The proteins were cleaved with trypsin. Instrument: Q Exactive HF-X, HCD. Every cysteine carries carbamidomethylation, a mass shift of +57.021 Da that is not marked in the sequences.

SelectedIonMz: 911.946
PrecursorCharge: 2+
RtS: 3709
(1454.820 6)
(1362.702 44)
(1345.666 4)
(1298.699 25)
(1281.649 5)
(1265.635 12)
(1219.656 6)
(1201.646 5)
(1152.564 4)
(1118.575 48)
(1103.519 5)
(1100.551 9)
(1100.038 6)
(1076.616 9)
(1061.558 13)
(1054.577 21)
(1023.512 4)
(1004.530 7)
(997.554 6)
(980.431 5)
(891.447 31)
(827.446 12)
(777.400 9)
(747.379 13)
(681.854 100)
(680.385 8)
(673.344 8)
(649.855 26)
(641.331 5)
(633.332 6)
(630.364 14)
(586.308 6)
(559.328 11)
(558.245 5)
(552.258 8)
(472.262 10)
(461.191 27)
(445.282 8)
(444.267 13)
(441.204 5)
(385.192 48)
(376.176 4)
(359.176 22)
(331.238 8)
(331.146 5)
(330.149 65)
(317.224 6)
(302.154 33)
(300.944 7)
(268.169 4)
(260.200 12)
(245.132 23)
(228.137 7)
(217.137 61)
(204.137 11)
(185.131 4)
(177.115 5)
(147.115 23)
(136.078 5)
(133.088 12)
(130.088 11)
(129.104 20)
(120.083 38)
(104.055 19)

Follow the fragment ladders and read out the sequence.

The uncharged mass of the precursor at m/z 911.946 (2+) is 1821.877 Da.

y series, C-terminal end first, starting from the mass of water plus a proton (19.018):
y1 147.115: +128.097 = K
y2 260.200: +113.085 = L/I
y3 331.238: +71.038 = A
y4 445.282: +114.044 = N
y5 559.328: +114.046 = N
y6 630.364: +71.036 = A
y7 777.400: +147.036 = M(+15.99)
y8 891.447: +114.047 = N
y9 1004.530: +113.083 = L/I
y10 1061.558: +57.028 = G
y11 1118.575: +57.017 = G
y13 1362.702: +244.127 = a gap (could be F + P, or L/I + M, in either order)
Remainder from the last y ion to MH+: 460.18 = residues left unassigned

The b series is read from the N-terminus and starts from a proton (1.007):
b? 330.149: +329.142 = residues left unassigned
b? 461.191: +131.042 = M
b? 558.245: +97.054 = P

From b 558.245, y 1118.575 and the neutral mass: 147.07 = F

What the steps support is (329.142 Da)MPFGGLNM[Oxidation]ANNALK; they leave the rest open. Leu and Ile weigh the same, so both are written L.

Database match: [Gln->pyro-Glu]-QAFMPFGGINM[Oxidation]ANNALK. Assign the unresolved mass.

[Gln->pyro-Glu]-QAF accounts for the 329.142 gap (calc. 329.138).
The whole peptide comes to 1821.854 Da, against 1821.877 measured.

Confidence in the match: near certain, 99%
Peaks accounted for:
  104.055 immonium M
  120.083 immonium F
  129.104 y1-H2O
  130.088 y1-NH3
  147.115 y1
  185.131 int. AL
  217.137 int. PF-CO
  228.137 int. IN
  245.132 int. PF
  260.200 y2
  302.154 a3
  330.149 b3
  331.238 y3
  359.176 int. PFGG
  376.176 int. FMP
  445.282 y4
  461.191 b4
  472.262 int. PFGGI
  558.245 b5
  559.328 y5
  586.308 int. PFGGIN
  630.364 y6
  633.332 y12++
  649.855 y13-CH4SO++
  673.344 y13-NH3++
  681.854 y13++
  747.379 y14++
  777.400 y7
  827.446 y8-CH4SO
  891.447 y8
  997.554 y10-CH4SO
  1004.530 y9
  1054.577 y11-CH4SO
  1061.558 y10
  1118.575 y11
  1201.646 y12-CH4SO
  1298.699 y13-CH4SO
  1345.666 y13-NH3
  1362.702 y13